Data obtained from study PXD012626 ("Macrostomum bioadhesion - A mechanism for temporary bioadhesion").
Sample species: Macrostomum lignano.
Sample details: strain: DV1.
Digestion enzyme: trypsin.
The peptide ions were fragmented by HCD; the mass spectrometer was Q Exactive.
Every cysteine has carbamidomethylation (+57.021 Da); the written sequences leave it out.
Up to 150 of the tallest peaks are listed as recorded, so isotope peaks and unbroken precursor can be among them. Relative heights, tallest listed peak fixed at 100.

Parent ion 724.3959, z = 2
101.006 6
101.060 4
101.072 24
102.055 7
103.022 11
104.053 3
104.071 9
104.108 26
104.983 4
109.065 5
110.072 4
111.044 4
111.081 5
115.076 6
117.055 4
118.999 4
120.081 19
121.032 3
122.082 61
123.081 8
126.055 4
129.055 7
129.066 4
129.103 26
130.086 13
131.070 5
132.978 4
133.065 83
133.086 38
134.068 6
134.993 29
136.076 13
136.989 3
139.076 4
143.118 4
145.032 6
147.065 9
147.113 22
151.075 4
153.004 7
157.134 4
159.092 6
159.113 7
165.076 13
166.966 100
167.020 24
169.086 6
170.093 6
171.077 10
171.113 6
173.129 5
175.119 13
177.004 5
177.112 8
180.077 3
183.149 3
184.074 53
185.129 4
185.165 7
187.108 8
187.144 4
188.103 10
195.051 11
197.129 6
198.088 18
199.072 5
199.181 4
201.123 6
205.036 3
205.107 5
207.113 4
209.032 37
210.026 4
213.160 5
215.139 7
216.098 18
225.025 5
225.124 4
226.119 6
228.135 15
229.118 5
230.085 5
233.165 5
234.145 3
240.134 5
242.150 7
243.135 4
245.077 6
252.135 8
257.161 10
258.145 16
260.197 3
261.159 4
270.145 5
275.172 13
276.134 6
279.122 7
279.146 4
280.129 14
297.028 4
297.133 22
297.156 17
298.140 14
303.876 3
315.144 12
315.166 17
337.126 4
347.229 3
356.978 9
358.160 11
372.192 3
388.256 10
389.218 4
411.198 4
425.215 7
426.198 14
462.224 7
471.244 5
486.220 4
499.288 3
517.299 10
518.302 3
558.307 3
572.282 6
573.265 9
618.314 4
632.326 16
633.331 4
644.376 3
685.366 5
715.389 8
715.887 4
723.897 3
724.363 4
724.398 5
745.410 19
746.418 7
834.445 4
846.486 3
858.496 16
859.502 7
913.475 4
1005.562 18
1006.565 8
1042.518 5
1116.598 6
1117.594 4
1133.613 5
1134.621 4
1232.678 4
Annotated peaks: 101.07 (a1), 102.06 (imm(E)), 120.08 (imm(F)), 129.10 (y1-H2O), 130.09 (y1-NH3), 147.11 (y1), 188.10 (a2), 198.09 (b2-H2O), 199.07 (b2-NH3), 216.10 (b2), 257.16 (y2-H2O), 258.15 (y2-NH3), 275.17 (y2), 297.16 (b3-H2O), 315.17 (b3), 358.16 (int IDE), 388.26 (y3), 389.22 (int QFI), 425.22 (b4-H2O), 426.20 (b4-NH3), 471.24 (int IIDE), 486.22 (int DELQ), 499.29 (y4-H2O), 517.30 (y4), 518.30 (y4 iso1), 558.31 (y9-H2O^2), 572.28 (b5-H2O), 573.27 (b5-NH3), 632.33 (y5), 633.33 (y5 iso1), 685.37 (b6-H2O), 715.39 (parent-H2O^2), 715.89 (parent-H2O^2 iso1), 724.40 (parent^2), 745.41 (y6), 746.42 (y6 iso1), 858.50 (y7), 859.50 (y7 iso1), 913.48 (b8-H2O), 1005.56 (y8), 1006.57 (y8 iso1), 1042.52 (b9-H2O), 1116.60 (y9-NH3), 1117.59 (y9-NH3 iso1), 1133.61 (y9), 1134.62 (y9 iso1)
Call: QSVQFIIDELQK (prob. 0.99)
Mods: none; Calculated monoisotopic mass: 1446.7718 Da; Cleavages seen: 10 of 11; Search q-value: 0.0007; Precursor neutral mass: 1446.777 Da; Order taken from the database: Q1-S2